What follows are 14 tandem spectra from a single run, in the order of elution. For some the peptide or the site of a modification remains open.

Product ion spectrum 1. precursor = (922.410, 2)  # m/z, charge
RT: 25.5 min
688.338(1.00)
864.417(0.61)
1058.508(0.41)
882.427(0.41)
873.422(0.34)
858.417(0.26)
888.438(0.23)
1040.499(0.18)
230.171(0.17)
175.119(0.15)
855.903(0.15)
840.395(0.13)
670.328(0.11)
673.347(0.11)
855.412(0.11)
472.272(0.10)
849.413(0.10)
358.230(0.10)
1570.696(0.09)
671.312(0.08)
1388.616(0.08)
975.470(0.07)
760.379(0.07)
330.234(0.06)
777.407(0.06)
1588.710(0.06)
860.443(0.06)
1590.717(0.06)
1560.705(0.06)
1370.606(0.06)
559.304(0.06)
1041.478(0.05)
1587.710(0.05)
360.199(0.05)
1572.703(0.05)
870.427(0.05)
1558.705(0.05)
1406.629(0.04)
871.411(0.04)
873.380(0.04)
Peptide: [+229.1629]-QNSNSQST[+79.9663]PGSSGQR
Confidence: secure
Modified residues: a TMT 6/10/11-plex tag on the N-terminus and phosphorylation on T8
Calculated monoisotopic mass: 1842.8060 Da
Intensity explained: 56%
Stretches of unproven order: P9-S12, G13-Q14
Fragment matches:
y_1: 175.119
intact tag: 230.171
a_1: 330.234
b_1: 358.230
y_3: 360.199
b_2: 472.272
b_3: 559.304
y_7-H2O: 670.328
y_7-NH3: 671.312
b_4: 673.347
y_7: 688.338
b_5: 760.379
a_6: 860.443
b_6-H2O: 870.427
b_6-NH3: 871.411
parent-H3PO4²⁺: 873.422
b_6: 888.438
b_7: 975.470
b_8-H3PO4: 1058.508
y_14-H3PO4: 1388.616

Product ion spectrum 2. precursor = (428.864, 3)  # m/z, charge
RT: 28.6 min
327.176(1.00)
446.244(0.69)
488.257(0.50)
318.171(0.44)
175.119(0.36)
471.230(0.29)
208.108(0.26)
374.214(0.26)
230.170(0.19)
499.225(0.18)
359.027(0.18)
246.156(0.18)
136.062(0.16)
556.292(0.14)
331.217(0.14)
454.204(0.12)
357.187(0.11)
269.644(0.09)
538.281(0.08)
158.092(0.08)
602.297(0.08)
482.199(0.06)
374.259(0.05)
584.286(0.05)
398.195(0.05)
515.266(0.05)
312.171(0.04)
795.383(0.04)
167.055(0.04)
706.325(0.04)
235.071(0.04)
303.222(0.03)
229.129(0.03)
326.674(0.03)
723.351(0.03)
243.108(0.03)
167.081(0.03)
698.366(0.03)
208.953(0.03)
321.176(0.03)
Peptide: [+229.1629]-TDSS[+79.9663]PNQAR
Confidence: favoured
Competing matches: [+229.1629]-TDS[+79.9663]SPNQAR [outside chance]
The doubt is over which residue is modified.
Fragment matches for the first candidate:
y_1-NH3: 158.092
y_1: 175.119
y_2-NH3: 229.129
intact tag: 230.170
int NQ: 243.108
y_2: 246.156
a_1: 303.222
b_1: 331.217
y_3-NH3: 357.187
y_3: 374.214
b_2: 446.244
y_4-NH3: 471.230
y_4: 488.257
b_3-H2O: 515.266
b_4-H3PO4: 602.297

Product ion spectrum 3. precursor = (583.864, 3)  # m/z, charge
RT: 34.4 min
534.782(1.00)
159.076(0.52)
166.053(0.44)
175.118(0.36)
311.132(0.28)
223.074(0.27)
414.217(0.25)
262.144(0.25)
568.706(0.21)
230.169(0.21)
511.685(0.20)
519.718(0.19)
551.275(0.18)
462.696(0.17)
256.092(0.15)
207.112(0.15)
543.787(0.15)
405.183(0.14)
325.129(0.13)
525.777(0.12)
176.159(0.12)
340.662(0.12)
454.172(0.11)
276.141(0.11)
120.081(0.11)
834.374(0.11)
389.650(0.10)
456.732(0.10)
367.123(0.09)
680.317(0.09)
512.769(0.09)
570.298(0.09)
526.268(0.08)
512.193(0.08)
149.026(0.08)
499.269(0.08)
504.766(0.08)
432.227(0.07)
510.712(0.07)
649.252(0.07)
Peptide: [+229.1629]-S[+79.9663]DHEEDNM[+15.9949]EDGM[+15.9949]
Confidence: secure
Modified residues: a TMT 6/10/11-plex tag on the N-terminus, phosphorylation on S1, oxidation on M8 and oxidation on M12
Calculated monoisotopic mass: 1748.5746 Da
Intensity explained: 50%
Stretches of unproven order: S1-D2, M8-D10
Fragment matches:
y_2-CH4SO: 159.076
y_1: 166.053
y_2: 223.074
intact tag: 230.169
b_3-H3PO4²⁺: 276.141
b_3²⁺: 325.129
b_4-H3PO4²⁺: 340.662
b_4²⁺: 389.650
b_5-H3PO4²⁺: 405.183
b_2-H3PO4: 414.217
b_5²⁺: 454.172
b_6-H3PO4²⁺: 462.696
b_6²⁺: 511.685
b_2: 512.193
b_7-H3PO4²⁺: 519.718
b_3-H3PO4: 551.275
b_7²⁺: 568.706
b_3: 649.252
b_4-H3PO4: 680.317

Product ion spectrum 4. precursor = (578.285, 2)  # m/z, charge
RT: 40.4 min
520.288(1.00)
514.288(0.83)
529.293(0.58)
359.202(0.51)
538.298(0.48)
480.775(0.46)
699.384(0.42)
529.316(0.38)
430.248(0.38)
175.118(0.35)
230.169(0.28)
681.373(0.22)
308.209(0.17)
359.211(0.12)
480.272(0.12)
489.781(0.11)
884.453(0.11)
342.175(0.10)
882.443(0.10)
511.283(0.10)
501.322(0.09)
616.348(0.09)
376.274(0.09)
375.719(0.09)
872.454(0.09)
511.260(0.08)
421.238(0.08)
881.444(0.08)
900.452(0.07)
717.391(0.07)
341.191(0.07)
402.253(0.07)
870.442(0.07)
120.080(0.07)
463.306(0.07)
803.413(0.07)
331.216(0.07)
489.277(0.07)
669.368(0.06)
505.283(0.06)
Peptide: [+229.1629]-EAVST[+79.9663]PSR
Confidence: probable
Modified residues: a TMT 6/10/11-plex tag on the N-terminus and phosphorylation on T5
Calculated monoisotopic mass: 1154.5536 Da
Intensity explained: 42%
Stretches of unproven order: P6-S7
Fragment matches:
y_1: 175.118
intact tag: 230.169
a_1: 331.216
y_3-H2O: 341.191
y_3-NH3: 342.175
y_3: 359.202
b_1: 359.211
a_2: 402.253
b_2: 430.248
a_3: 501.322
parent-H3PO4²⁺: 529.293
b_3: 529.316
b_4: 616.348
b_5-H3PO4: 699.384

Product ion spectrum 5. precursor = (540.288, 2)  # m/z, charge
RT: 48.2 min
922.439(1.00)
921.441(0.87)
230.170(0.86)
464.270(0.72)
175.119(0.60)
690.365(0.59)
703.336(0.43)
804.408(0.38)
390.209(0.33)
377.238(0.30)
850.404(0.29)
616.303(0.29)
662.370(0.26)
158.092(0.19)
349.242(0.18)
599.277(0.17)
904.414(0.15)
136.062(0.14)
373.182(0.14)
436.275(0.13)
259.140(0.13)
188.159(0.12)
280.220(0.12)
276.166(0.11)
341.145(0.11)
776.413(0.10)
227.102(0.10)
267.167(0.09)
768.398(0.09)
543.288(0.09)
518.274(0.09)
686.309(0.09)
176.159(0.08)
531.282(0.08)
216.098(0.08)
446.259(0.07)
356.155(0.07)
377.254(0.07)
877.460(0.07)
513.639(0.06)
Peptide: [+229.1629]-FSPENTR
Confidence: secure
Modified residues: a TMT 6/10/11-plex tag on the N-terminus
Calculated monoisotopic mass: 1078.5610 Da
Intensity explained: 65%
Stretches of unproven order: P3-E4
Fragment matches:
y_1-NH3: 158.092
y_1: 175.119
int NT: 216.098
int PE: 227.102
intact tag: 230.170
y_2-NH3: 259.140
y_2: 276.166
int PEN: 341.145
a_1: 349.242
y_3-NH3: 373.182
b_1: 377.238
y_3: 390.209
a_2: 436.275
b_2-H2O: 446.259
b_2: 464.270
parent-H2O²⁺: 531.282
y_5-NH3: 599.277
y_5: 616.303
a_4: 662.370
y_6-NH3: 686.309
b_4: 690.365
y_6: 703.336
a_5: 776.413
b_5: 804.408

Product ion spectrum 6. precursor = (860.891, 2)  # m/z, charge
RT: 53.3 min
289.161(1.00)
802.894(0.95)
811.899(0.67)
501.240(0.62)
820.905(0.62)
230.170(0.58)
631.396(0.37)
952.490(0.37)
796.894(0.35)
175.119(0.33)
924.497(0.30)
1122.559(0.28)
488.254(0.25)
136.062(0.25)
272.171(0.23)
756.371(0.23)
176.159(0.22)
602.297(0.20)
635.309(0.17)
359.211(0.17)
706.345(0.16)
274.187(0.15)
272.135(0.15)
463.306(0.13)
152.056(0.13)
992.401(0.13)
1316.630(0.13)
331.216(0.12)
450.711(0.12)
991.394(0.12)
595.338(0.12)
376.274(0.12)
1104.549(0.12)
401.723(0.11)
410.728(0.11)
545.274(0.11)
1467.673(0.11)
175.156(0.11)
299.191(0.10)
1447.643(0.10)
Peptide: [+229.1629]-EEGGPGPVST[+79.9663]PDNR
Confidence: secure
Modified residues: a TMT 6/10/11-plex tag on the N-terminus and phosphorylation on T10
Calculated monoisotopic mass: 1719.7668 Da
Intensity explained: 51%
Stretches of unproven order: P5-G6, P7-V8, S9-T10, P11-D12
Fragment matches:
y_1: 175.119
intact tag: 230.170
y_2-NH3: 272.135
y_2: 289.161
a_1: 331.216
b_1: 359.211
b_2: 488.254
y_4: 501.240
b_3: 545.274
b_4: 602.297
b_6: 756.371
parent-H3PO4²⁺: 811.899
a_8: 924.497
b_8: 952.490
b_10-H3PO4: 1122.559

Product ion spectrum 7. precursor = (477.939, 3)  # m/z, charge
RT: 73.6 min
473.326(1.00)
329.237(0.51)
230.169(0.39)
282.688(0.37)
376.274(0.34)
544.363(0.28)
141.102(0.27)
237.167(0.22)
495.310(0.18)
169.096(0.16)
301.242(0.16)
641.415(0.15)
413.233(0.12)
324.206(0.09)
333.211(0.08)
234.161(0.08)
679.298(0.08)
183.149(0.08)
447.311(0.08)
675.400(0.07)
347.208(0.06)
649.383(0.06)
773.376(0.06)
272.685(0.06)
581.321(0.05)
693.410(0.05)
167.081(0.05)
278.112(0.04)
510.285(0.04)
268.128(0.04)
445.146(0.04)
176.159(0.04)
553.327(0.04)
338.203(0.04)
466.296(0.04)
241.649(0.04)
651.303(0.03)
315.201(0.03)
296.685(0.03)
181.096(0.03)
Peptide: [+229.1629]-VPS[+79.9663]PTPAPK[+229.1629]
Confidence: secure
Modified residues: a TMT 6/10/11-plex tag on the N-terminus, phosphorylation on S3 and a TMT 6/10/11-plex tag on K9
Calculated monoisotopic mass: 1430.7940 Da
Intensity explained: 69%
Stretches of unproven order: P2-T5
Fragment matches:
int PA-CO: 141.102
int PA: 169.096
intact tag: 230.169
y_2²⁺: 237.167
y_3²⁺: 272.685
a_1: 301.242
b_1: 329.237
y_1: 376.274
y_2: 473.326
b_3-H3PO4: 495.310
y_3: 544.363
y_4: 641.415
b_5-H3PO4: 693.410
b_5-H2O: 773.376

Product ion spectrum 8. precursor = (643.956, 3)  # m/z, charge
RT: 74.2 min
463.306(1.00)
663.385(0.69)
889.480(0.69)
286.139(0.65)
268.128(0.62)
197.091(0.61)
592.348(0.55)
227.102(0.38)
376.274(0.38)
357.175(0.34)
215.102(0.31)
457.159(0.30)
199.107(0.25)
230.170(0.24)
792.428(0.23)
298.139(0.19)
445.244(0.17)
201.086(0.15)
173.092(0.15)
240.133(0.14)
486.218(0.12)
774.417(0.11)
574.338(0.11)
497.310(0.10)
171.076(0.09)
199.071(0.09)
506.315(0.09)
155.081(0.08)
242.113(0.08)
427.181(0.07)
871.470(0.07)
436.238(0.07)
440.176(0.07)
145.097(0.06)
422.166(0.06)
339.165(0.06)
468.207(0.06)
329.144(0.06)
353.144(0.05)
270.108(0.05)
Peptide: [+42.0106]-ATAAETS[+79.9663]ASEPEAESK[+229.1629]
Confidence: outside chance
Competing matches: [+42.0106]-ATAAETSAS[+79.9663]EPEAESK[+229.1629] [outside chance]; [+42.0106]-ATAAET[+79.9663]SASEPEAESK[+229.1629] [outside chance]
The doubt is over which residue is modified.
Fragment matches for the first candidate:
int TA-CO: 145.097
int TA-H2O: 155.081
int TA: 173.092
b_2-H2O: 197.091
int EP-CO: 199.107
int AE: 201.086
b_2: 215.102
int EP: 227.102
intact tag: 230.170
b_3-H2O: 268.128
b_3: 286.139
int PEA: 298.139
b_4-H2O: 339.165
b_4: 357.175
y_1: 376.274
int EPEA: 427.181
y_6-H2O²⁺: 436.238
y_6²⁺: 445.244
y_2: 463.306
b_5-H2O: 468.207
b_5: 486.218
y_3-H2O: 574.338
y_3: 592.348
y_4: 663.385
y_5-H2O: 774.417
y_5: 792.428
y_6-H2O: 871.470
y_6: 889.480

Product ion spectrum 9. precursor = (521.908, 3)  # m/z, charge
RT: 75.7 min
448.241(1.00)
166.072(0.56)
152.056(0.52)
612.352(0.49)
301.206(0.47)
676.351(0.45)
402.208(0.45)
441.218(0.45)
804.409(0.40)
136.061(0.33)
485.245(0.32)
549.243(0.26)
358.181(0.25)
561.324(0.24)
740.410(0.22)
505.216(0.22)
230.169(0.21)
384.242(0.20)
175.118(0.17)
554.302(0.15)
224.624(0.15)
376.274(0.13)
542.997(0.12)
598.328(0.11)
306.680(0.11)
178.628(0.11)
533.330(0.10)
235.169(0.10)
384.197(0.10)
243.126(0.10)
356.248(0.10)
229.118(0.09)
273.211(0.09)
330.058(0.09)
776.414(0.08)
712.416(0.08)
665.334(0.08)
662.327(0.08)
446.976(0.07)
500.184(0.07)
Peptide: [+229.1629]-AM[+15.9949]LDQLM[+15.9949]GTS[+79.9663]R
Confidence: favoured
Competing matches: [+229.1629]-AM[+15.9949]LDQLM[+15.9949]GT[+79.9663]SR [outside chance]
The doubt is over which residue is modified.
Fragment matches for the first candidate:
y_1: 175.118
int LD: 229.118
intact tag: 230.169
a_1: 273.211
b_1: 301.206
b_2-CH4SO: 384.242
y_4-H3PO4: 402.208
b_2: 448.241
y_4: 500.184
a_3: 533.330
y_5-H3PO4: 549.243
b_3: 561.324
b_4-CH4SO: 612.352
y_6-H3PO4: 662.327
b_4: 676.351
b_5-CH4SO: 740.410
a_5: 776.414
b_5: 804.409

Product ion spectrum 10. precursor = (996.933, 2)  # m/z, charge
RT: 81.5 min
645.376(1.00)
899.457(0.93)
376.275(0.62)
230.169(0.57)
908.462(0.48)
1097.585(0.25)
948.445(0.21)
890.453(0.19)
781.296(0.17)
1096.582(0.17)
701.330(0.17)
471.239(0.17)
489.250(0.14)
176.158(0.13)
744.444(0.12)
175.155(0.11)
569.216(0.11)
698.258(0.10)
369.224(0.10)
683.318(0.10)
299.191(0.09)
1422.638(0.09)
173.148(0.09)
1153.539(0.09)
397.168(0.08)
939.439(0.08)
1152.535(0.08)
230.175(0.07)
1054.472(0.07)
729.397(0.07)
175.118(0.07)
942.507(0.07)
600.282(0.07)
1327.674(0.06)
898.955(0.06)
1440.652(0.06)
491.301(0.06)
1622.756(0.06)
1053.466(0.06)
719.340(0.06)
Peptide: [+229.1629]-S[+79.9663]GDETPGS[+79.9663]EVPGDK[+229.1629]
Confidence: secure
Modified residues: a TMT 6/10/11-plex tag on the N-terminus, phosphorylation on S1, phosphorylation on S8 and a TMT 6/10/11-plex tag on K14
Calculated monoisotopic mass: 1991.8532 Da
Intensity explained: 48%
Stretches of unproven order: G2-D3, T5-E9, P11-G12
Fragment matches:
intact tag: 230.169
y_1: 376.275
b_1: 397.168
b_3-H3PO4: 471.239
y_2: 491.301
b_3: 569.216
b_4-H3PO4: 600.282
y_4: 645.376
b_4: 698.258
b_5-H3PO4: 701.330
y_5: 744.444
b_5-H2O: 781.296
y_7-H3PO4: 942.507
y_9-H3PO4: 1096.582

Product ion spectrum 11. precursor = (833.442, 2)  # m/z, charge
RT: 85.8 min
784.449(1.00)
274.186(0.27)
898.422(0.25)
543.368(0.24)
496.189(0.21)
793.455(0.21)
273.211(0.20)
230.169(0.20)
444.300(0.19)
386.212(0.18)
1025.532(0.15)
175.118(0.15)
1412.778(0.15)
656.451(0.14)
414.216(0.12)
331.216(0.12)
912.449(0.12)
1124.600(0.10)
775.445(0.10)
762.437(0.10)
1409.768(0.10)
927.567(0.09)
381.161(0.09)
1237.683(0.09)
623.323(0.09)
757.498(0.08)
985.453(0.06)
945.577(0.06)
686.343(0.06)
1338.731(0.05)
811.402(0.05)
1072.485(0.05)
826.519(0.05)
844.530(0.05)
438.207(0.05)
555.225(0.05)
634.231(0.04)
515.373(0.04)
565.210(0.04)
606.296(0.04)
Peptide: [+229.1629]-TLVITSTPAS[+79.9663]PNR
Confidence: secure
Modified residues: a TMT 6/10/11-plex tag on the N-terminus and phosphorylation on S10
Calculated monoisotopic mass: 1664.8701 Da
Intensity explained: 59%
Stretches of unproven order: P8-S10, P11-N12
Fragment matches:
y_1: 175.118
intact tag: 230.169
b_1: 331.216
y_3: 386.212
b_2: 444.300
a_3: 515.373
b_3: 543.368
y_6-H3PO4: 623.323
b_4: 656.451
b_5: 757.498
parent-H3PO4²⁺: 784.449
y_8-H3PO4: 811.402
b_6-H2O: 826.519
b_6: 844.530
y_9-H3PO4: 912.449
b_7-H2O: 927.567
b_7: 945.577
y_10-H3PO4: 1025.532
y_11-H3PO4: 1124.600
y_12-H3PO4: 1237.683

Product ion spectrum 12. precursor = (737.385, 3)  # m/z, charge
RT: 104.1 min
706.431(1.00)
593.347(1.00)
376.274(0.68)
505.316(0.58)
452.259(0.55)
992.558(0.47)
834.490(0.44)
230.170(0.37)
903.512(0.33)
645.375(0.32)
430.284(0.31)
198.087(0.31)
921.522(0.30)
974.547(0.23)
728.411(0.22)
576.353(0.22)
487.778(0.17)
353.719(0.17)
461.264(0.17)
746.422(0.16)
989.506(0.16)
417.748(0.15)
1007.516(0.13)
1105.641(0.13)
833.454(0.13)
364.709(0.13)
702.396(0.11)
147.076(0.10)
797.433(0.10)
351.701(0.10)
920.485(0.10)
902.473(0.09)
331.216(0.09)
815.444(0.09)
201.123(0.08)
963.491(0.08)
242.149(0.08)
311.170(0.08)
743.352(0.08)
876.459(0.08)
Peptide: [+229.1629]-TVYLQSALSSSTS[+79.9663]AEK[+229.1629]
Confidence: secure
Modified residues: a TMT 6/10/11-plex tag on the N-terminus, phosphorylation on S13 and a TMT 6/10/11-plex tag on K16
Calculated monoisotopic mass: 2209.1285 Da
Intensity explained: 72%
Stretches of unproven order: S9-T12
Fragment matches:
int LS: 201.123
intact tag: 230.170
int LQ: 242.149
b_1: 331.216
y_1: 376.274
b_2: 430.284
y_2: 505.316
y_3: 576.353
b_3: 593.347
y_4-H3PO4: 645.375
b_4: 706.431
y_4: 743.352
y_5-H3PO4: 746.422
y_6-H3PO4: 833.454
b_5: 834.490
b_6-H2O: 903.512
y_7-H3PO4: 920.485
b_6: 921.522
b_7-H2O: 974.547
b_7: 992.558
y_8-H3PO4: 1007.516
b_8: 1105.641

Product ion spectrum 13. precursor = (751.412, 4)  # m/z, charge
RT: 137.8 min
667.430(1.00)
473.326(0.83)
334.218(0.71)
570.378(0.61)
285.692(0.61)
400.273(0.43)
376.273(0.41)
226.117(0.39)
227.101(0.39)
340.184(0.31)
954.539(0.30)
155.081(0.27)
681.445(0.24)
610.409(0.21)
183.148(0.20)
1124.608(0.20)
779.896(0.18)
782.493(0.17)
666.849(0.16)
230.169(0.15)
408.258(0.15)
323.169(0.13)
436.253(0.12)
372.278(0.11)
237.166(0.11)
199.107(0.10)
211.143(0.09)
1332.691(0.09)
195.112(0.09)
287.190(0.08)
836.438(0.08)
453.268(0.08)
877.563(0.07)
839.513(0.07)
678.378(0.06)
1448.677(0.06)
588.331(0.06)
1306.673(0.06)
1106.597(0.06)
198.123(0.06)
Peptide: [+229.1629]-GIPLATGDTS[+79.9663]PEPELLPGAPLPPPK[+229.1629]
Confidence: favoured
Competing matches: [+229.1629]-GIPLATGDT[+79.9663]SPEPELLPGAPLPPPK[+229.1629] [outside chance]
The doubt is over which residue is modified.
Fragment matches for the first candidate:
int PG: 155.081
int IP-CO: 183.148
int PP: 195.112
int PE-CO: 199.107
int IP: 211.143
int PGA: 226.117
int PE: 227.101
intact tag: 230.169
y_2²⁺: 237.166
y_3²⁺: 285.692
b_1: 287.190
int PGAP: 323.169
y_4²⁺: 334.218
int PEL: 340.184
a_2: 372.278
y_1: 376.273
b_2: 400.273
int PGAPL: 436.253
int PELL: 453.268
y_2: 473.326
y_3: 570.378
b_4: 610.409
y_4: 667.430
b_5: 681.445
b_6: 782.493
b_7: 839.513
y_6: 877.563
b_8: 954.539
b_10-H3PO4: 1124.608
b_12: 1448.677

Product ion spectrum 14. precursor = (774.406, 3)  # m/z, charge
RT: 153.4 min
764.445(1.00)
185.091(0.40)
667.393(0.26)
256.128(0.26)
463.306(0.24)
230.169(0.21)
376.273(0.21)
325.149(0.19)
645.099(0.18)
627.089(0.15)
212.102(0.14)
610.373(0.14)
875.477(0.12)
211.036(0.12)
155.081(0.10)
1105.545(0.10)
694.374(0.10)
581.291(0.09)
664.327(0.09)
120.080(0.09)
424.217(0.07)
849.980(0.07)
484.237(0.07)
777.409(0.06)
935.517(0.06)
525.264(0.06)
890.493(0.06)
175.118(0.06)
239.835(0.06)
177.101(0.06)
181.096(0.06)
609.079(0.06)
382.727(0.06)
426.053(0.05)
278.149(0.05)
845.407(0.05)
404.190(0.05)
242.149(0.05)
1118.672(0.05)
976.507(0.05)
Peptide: [+42.0106]-AAAS[+79.9663]VTPPGSLELLQPGFSK[+229.1629]
Confidence: uncertain
Competing matches: [+42.0106]-AAASVT[+79.9663]PPGSLELLQPGFSK[+229.1629] [outside chance]
The doubt is over which residue is modified.
Fragment matches for the first candidate:
imm. F: 120.080
int PG: 155.081
b_2: 185.091
intact tag: 230.169
int LQ: 242.149
b_3: 256.128
b_4-H3PO4: 325.149
y_1: 376.273
y_5²⁺: 382.727
b_5-H3PO4: 424.217
y_2: 463.306
int PGSLE: 484.237
b_6-H3PO4: 525.264
int PPGSLE: 581.291
y_3: 610.373
y_4: 667.393
y_5: 764.445
y_14²⁺: 849.980
y_6-NH3: 875.477
b_11-H3PO4: 976.507
b_12-H3PO4: 1105.545
y_8: 1118.672

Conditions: The analysed material came from Homo sapiens. Conditions of this sample: material: cells; medium: IMDM with GlutaMAX and 10% fetal bovine serum; extract: pSer/pThr phosphopeptides (Ti4+-IMAC). Enzyme: trypsin. Spectra were recorded on Q Exactive Plus using HCD fragmentation.